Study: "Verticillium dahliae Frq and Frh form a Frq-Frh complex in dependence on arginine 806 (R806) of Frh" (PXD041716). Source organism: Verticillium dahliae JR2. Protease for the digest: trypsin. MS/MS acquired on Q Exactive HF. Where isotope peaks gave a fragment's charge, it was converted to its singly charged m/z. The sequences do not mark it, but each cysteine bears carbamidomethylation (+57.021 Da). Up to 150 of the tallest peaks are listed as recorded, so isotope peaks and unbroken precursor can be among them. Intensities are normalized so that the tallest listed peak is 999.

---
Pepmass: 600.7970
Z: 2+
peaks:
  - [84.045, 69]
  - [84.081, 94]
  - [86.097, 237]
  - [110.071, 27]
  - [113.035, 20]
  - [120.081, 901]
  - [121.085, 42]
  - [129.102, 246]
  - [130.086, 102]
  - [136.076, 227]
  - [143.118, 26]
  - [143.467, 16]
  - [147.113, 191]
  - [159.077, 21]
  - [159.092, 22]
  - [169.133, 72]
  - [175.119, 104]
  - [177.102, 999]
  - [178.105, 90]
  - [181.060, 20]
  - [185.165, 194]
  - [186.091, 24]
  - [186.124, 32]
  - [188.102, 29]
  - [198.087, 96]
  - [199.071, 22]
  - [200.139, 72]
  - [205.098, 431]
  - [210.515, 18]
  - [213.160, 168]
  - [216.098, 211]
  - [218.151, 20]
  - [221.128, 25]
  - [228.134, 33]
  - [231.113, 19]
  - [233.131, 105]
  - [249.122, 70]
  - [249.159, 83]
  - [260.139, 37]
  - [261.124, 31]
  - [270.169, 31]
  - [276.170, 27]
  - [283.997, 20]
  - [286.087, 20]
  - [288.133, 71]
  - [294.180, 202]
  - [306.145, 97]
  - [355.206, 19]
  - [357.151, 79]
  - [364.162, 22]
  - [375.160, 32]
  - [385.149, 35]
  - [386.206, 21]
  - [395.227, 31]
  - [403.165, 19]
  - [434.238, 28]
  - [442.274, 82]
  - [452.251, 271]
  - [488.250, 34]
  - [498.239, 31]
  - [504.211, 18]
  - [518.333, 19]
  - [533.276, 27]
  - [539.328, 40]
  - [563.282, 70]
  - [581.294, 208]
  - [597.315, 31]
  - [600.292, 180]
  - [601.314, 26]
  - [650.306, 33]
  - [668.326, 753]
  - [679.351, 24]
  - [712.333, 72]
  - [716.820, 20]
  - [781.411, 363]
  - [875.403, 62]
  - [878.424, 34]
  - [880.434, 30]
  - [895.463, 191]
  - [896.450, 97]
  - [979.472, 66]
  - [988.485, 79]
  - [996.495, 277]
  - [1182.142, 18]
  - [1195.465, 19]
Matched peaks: 84.045 is imm. E-18, 84.081 is imm. K-17, 86.097 is imm. L/I, 120.081 is imm. F, 121.085 is imm. F+i, 129.102 is y1-18, 130.086 is y1-17, 147.113 is y1, 159.077 is internal GT, 177.102 is a2, 178.105 is a2+i, 188.102 is internal TN-28, 198.087 is internal TN-18, 200.139 is internal NL-28, 205.098 is b2, 216.098 is internal TN, 221.128 is internal FT-28, 228.134 is internal NL, 231.113 is internal FT-18, 249.122 is internal FT, 276.170 is y2-18, 288.133 is b3-18, 294.180 is y2, 306.145 is b3, 395.227 is y3, 403.165 is b4-17, 434.238 is y4-18, 452.251 is y4, 533.276 is b5, 563.282 is y5-18, 581.294 is y5, 668.326 is y6, 781.411 is y7, 878.424 is y8-17, 895.463 is y8, 979.472 is y9-17, 996.495 is y9
Proposed peptide: GFTNLSEGTFK (99%)
Modifications: none
Chemical formula: C54H81N13O18
Calculated monoisotopic mass: 1199.5823 Da
Precursor error: -2.3 ppm
Intensity explained: 73%
Cleavages seen: 9 of 10
Protein match: F-actin-capping protein subunit alpha (BJF96_g2894, A0AA45ANG6)
Organism: Verticillium dahliae
Observed mass: 1199.579 Da